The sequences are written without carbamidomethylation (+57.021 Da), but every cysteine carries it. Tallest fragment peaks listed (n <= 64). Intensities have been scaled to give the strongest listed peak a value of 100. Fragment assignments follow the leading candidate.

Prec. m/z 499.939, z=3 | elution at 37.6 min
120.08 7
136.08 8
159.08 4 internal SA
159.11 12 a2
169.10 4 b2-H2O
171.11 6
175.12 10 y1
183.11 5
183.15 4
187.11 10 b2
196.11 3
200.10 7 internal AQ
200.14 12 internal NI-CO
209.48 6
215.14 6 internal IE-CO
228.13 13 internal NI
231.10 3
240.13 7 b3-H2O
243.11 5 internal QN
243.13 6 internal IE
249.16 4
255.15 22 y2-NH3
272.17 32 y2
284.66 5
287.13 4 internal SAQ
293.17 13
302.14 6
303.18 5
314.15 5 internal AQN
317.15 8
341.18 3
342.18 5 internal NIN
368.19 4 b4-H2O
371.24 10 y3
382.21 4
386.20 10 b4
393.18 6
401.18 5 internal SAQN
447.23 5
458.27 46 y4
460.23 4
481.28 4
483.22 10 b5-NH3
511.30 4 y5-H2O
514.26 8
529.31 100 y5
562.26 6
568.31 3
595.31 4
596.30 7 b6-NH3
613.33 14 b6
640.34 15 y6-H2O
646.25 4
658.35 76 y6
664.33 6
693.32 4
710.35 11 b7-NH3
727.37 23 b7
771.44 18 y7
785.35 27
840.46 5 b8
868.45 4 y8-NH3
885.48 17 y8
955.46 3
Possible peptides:
1) VSAQNINIEASVPR, probability 99%
Modified residues: none | Formula: C63H108N20O22 | Matched intensity: 76% | Bond coverage: 10 of 13 | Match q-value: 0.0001 | Protein: Phycobilisome rod-core linker polypeptide CpcG (cpcG, P73093) | Residues: 235-248 | Species: Synechocystis sp. | Measured neutral mass: 1496.795 Da | Residues the ladder does not order: V1-S2, A3-Q4, N5-I6

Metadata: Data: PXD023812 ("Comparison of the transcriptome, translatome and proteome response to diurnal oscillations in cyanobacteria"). Taxonomy: Synechocystis sp. PCC 6803 substr. GT-I. Conditions of this sample: strain: PCC 6803 substrain GT-I; material: cells; medium: BG-11; setting: turbidostat photobioreactor, artificial day-night light regime, 7% CO2. Cleaved with trypsin. Mass spectrometer Q Exactive HF, fragmentation HCD.